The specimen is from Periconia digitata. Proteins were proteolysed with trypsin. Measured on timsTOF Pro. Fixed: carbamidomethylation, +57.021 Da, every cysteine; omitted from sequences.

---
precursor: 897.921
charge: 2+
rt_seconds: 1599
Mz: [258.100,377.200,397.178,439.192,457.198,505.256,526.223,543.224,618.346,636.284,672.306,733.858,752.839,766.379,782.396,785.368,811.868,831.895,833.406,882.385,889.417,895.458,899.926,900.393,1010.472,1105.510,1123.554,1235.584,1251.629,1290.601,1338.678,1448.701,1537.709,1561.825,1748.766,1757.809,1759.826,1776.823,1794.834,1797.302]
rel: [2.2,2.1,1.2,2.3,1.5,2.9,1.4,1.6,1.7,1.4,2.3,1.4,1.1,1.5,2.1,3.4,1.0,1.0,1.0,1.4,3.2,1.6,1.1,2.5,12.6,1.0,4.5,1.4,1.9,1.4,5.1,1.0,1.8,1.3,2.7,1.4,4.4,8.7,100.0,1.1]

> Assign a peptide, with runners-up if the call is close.
EGAAQSQIDNYLQETK (confident, 99%)

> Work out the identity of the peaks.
[(377.20, "y3"), (439.19, "b5-H2O"), (457.20, "b5"), (505.26, "y4"), (526.22, "b6-H2O"), (618.35, "y5"), (672.31, "b7"), (733.86, "y12++"), (785.37, "b8"), (833.41, "y15++"), (882.39, "b9-H2O"), (889.42, "precursor-NH3++"), (895.46, "y7"), (900.39, "b9"), (1010.47, "y8"), (1123.55, "y9"), (1251.63, "y10"), (1290.60, "b12"), (1338.68, "y11"), (1448.70, "y12-H2O")]

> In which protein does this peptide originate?
methylisocitrate lyase (PDIGIT_LOCUS1360, A0A9W4U4R8), residues 381 to 396.

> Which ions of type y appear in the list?
y3, y4, y5, y7, y8, y9, y10, y11, y12 and y15.